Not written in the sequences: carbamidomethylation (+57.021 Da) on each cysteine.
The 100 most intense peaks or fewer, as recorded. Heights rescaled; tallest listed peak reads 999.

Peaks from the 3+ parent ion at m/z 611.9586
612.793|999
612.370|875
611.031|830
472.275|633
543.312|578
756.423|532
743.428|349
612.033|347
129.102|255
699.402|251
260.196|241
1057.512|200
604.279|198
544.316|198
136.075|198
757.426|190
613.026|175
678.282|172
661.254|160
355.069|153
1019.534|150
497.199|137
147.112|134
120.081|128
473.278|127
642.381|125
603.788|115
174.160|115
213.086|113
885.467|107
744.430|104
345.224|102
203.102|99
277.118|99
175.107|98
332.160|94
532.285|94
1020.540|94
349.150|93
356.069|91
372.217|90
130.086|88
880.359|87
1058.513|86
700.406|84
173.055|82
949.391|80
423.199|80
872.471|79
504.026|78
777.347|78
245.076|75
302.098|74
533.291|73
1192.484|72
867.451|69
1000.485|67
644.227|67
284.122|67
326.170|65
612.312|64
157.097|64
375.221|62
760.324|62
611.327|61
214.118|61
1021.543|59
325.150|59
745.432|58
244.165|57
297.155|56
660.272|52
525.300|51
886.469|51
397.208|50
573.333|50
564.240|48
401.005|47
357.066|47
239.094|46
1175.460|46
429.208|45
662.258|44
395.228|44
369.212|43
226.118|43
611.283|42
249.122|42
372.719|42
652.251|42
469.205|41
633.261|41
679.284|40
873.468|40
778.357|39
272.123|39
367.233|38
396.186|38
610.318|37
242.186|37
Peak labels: 472.275 y4, 543.312 y5, 756.423 y8, 129.102 y1-H2O, 699.402 y7, 260.196 y2, 1057.512 y11, 544.316 y5 M+1, 136.075 imm. Y, 757.426 y8 M+1, 678.282 b7, 661.254 b7-NH3, 147.112 y1, 473.278 y4 M+1, 642.381 y6, 213.086 int. PD, 885.467 y9, 349.150 b3, 130.086 y1-NH3, 1058.513 y11 M+1, 700.406 y7 M+1, 173.055 int. GD, 949.391 b10, 777.347 b8, 245.076 int. DE, 302.098 int. GDE, 1192.484 b13, 867.451 y9-H2O, 1000.485 y10, 284.122 int. APD, 326.170 int. PDI, 157.097 int. VG, 375.221 y3, 760.324 b8-NH3, 214.118 int. NV, 660.272 b7-H2O, 525.300 y5-H2O, 886.469 y9 M+1, 397.208 int. APDI, 564.240 b6, 1175.460 b13-NH3, 662.258 b7-NH3 M+1, 679.284 b7 M+1, 778.357 b8 M+1, 272.123 int. VGD, 242.186 y2-H2O
What it could be:
#1 YGQSAGNVGDEGGVAPDIK [near certain]
Monoisotopic mass: 1832.8541 Da; Error: -0.1 ppm; Bonds covered: 14 of 18; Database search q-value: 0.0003; Precursor neutral mass: 1832.854 Da

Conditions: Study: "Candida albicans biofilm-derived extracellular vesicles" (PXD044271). Taxon: Candida albicans. Conditions of this sample: strain: SC5314; material: biofilm-derived extracellular vesicles; medium: RPMI 1640 with HEPES; time: 48 h biofilm growth. Proteins were cut into peptides with trypsin. The data come from Q Exactive HF.